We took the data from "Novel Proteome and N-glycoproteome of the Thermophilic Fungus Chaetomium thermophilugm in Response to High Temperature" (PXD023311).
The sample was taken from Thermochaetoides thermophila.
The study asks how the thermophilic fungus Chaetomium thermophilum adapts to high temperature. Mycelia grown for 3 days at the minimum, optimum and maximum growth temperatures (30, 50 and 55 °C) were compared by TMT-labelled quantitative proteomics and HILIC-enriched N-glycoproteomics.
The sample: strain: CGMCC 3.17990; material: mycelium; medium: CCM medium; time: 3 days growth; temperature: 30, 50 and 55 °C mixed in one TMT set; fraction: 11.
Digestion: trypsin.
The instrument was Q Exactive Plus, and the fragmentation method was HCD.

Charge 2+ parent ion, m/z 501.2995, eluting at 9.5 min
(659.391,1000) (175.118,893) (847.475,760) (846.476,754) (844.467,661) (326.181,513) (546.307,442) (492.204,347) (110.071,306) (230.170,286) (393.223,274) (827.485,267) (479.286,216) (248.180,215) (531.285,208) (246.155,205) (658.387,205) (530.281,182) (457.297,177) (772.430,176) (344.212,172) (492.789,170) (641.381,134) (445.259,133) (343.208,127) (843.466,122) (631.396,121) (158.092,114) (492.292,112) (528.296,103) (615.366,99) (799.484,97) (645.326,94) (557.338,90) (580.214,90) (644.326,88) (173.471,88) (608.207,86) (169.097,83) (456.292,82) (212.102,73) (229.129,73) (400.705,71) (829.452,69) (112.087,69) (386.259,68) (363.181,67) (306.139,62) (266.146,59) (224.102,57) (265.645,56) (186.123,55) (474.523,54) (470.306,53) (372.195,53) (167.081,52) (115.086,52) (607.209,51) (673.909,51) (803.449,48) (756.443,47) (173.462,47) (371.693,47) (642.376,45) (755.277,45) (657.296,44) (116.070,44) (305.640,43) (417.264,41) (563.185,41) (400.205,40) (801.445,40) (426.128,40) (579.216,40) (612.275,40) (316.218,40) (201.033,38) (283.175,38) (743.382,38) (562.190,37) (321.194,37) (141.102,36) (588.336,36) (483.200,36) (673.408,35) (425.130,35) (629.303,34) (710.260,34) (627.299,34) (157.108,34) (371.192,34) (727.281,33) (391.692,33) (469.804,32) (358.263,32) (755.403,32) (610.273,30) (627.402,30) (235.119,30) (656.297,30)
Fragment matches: imm(R-NH3) (112.087); y1-H2O (157.108); y1-NH3 (158.092); y1 (175.118); y2-NH3 (229.129); whole tag (230.170); y2 (246.155); a1 (316.218); y3-NH3 (326.181); y3 (343.208); b1 (344.212); a2 (417.264); b2 (445.259); y4 (456.292); parent-H2O 2+ (492.292); parent-NH3 2+ (492.789); b3-H2O (528.296); b3 (546.307); y5 (557.338); a4 (631.396); b4-H2O (641.381); y6 (658.387); b4 (659.391); b5 (756.443); a6 (799.484); b6 (827.485)
Proposed peptide: [TMT6plex]-NTTLPAR
Reliability: confident
Molecular formula: C40[13C]4H77N12[15N]O13
Calculated mass: 1000.5868 Da
Taxon: Chaetomium thermophilum